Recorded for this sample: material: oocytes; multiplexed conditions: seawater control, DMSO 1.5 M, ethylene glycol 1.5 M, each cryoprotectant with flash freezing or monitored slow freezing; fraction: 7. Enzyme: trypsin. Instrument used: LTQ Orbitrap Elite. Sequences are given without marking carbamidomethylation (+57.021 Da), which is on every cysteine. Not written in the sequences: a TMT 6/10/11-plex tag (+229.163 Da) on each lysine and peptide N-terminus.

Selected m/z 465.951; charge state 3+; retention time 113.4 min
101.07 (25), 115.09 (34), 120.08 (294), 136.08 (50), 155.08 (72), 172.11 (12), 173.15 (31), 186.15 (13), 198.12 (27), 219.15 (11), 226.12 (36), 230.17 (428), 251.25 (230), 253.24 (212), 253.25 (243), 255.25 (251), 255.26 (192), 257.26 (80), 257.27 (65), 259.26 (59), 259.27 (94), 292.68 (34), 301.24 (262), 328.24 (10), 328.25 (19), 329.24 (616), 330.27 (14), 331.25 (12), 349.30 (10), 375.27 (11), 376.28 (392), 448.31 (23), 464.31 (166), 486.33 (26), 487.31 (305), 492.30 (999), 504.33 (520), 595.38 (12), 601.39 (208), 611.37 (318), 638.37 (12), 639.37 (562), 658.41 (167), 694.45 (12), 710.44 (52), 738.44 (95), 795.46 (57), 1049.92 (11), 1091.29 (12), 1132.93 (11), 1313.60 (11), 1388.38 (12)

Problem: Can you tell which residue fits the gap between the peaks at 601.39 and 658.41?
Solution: Taking the difference yields 57.02, in agreement with glycine (G), residue mass 57.02.

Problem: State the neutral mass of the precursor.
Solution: With 1.00728 as the proton mass, (m/z − 1.00728) × 3 = 1394.831 Da.

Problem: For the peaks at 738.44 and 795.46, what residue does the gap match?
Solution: A difference of 57.02 is observed; it matches glycine (G), residue mass 57.02.

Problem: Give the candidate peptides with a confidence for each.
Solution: VYFVGPQK (prob. 99%)

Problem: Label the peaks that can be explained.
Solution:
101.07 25 immonium Q
115.09 34 none
120.08 294 immonium F
136.08 50 immonium Y
155.08 72 internal-GP
172.11 12 none
173.15 31 none
186.15 13 none
198.12 27 internal-PQ-28
219.15 11 none
226.12 36 internal-PQ
230.17 428 tag ion
251.25 230 none
253.24 212 none
253.25 243 none
255.25 251 none
255.26 192 none
257.26 80 none
257.27 65 none
259.26 59 none
259.27 94 none
292.68 34 y3-17^2
301.24 262 a1
328.24 10 none
328.25 19 none
329.24 616 b1
330.27 14 none
331.25 12 none
349.30 10 none
375.27 11 none
376.28 392 y1
448.31 23 none
464.31 166 a2
486.33 26 y2-18
487.31 305 y2-17
492.30 999 b2
504.33 520 y2
595.38 12 none
601.39 208 y3
611.37 318 a3
638.37 12 none
639.37 562 b3
658.41 167 y4
694.45 12 none
710.44 52 a4
738.44 95 b4
795.46 57 b5
1049.92 11 none
1091.29 12 none
1132.93 11 none
1313.60 11 none
1388.38 12 none

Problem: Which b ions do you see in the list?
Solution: b1, b2, b3, b4 and b5.

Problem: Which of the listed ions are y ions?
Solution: y1, y2, y3 and y4.

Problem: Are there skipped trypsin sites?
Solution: No missed cleavages.

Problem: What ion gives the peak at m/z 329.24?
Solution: m/z 329.24 corresponds to b1, i.e. the first residue (V), charge 1+.